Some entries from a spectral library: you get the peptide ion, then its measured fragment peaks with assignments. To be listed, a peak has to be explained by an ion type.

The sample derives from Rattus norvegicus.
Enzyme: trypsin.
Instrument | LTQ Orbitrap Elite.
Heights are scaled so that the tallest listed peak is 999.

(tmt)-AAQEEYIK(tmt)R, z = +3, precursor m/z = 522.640
    '102.05' '153' (Imm-E)
    '136.08' '288' (Imm-Y)
    '175.12' '431' (y1)
    '230.17' '999' (cleaved tag)
    '273.21' '116' (a1)
    '301.21' '181' (b1)
    '372.24' '145' (b2)
    '404.77' '204' (y4^2)
    '469.29' '213' (y5^2)
    '500.30' '238' (b3)
    '515.35' '202' (y2-NH3)
    '628.43' '116' (y3-NH3)
    '629.35' '238' (b4)
    '633.36' '157' (y8^2)
    '758.39' '275' (b5)
    '921.45' '117' (b6)
How sure: confident, 99%

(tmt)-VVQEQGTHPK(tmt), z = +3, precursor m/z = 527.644
    '101.07' '51' (Imm-Q)
    '102.05' '33' (Imm-E)
    '110.07' '575' (Imm-H)
    '211.12' '25' (int. TH-CO)
    '230.17' '172' (cleaved tag)
    '237.17' '41' (y2^2)
    '239.11' '19' (int. TH)
    '240.10' '21' (int. QE-H2O)
    '258.11' '17' (int. QE)
    '301.24' '37' (a1)
    '305.70' '67' (y3^2)
    '329.24' '105' (b1)
    '376.28' '157' (y1)
    '428.31' '156' (b2)
    '473.33' '999' (y2)
    '521.64' '27' (prec-H2O^3)
    '556.37' '169' (b3)
    '592.38' '18' (y3-H2O)
    '610.39' '44' (y3)
    '657.41' '45' (a4)
    '685.41' '152' (b4)
    '768.46' '32' (y5)
    '785.47' '22' (a5)
    '813.47' '62' (b5)
    '870.49' '106' (b6)
    '943.54' '62' (a7)
    '953.53' '52' (b7-H2O)
    '971.54' '122' (b7)
How sure: confident, 99%

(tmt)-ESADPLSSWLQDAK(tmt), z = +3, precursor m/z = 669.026
    '159.09' '723' (Imm-W)
    '230.17' '442' (cleaved tag)
    '274.12' '120' (int. SW)
    '376.28' '534' (y1)
    '447.31' '395' (y2)
    '517.28' '157' (b3)
    '562.34' '275' (y3)
    '632.31' '999' (b4)
    '673.38' '209' (y4-NH3)
    '690.40' '483' (y4)
    '729.37' '259' (b5)
    '803.49' '182' (y5)
    '842.45' '199' (b6)
    '998.51' '248' (b8-H2O)
How sure: confident, 99%

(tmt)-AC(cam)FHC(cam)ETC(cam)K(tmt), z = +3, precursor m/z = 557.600
    '110.07' '999' (Imm-H)
    '120.08' '130' (Imm-F)
    '133.04' '213' (Imm-C(cam))
    '230.17' '480' (cleaved tag)
    '262.09' '77' (int. TC(cam))
    '301.21' '62' (b1)
    '373.19' '188' (b4^2)
    '376.28' '299' (y1)
    '433.24' '75' (a2)
    '453.20' '106' (b5^2)
    '461.24' '525' (b2)
    '517.72' '58' (b6^2)
    '536.31' '368' (y2)
    '580.31' '324' (a3)
    '608.31' '510' (b3)
    '637.35' '369' (y3)
    '717.37' '86' (a4)
    '745.37' '161' (b4)
    '748.39' '67' (y4-H2O)
    '766.40' '222' (y4)
    '926.43' '230' (y5)
How sure: confident, 99%

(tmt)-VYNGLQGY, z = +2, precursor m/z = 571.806
    '101.07' '177' (Imm-Q)
    '136.08' '348' (Imm-Y)
    '182.08' '314' (y1)
    '230.17' '999' (cleaved tag)
    '239.10' '135' (y2)
    '301.24' '127' (a1)
    '329.24' '234' (b1)
    '349.15' '105' (y3-H2O)
    '492.30' '166' (b2)
    '606.34' '176' (b3)
    '663.37' '832' (b4)
    '748.46' '255' (a5)
    '776.45' '226' (b5)
    '904.51' '90' (b6)
How sure: confident, 99%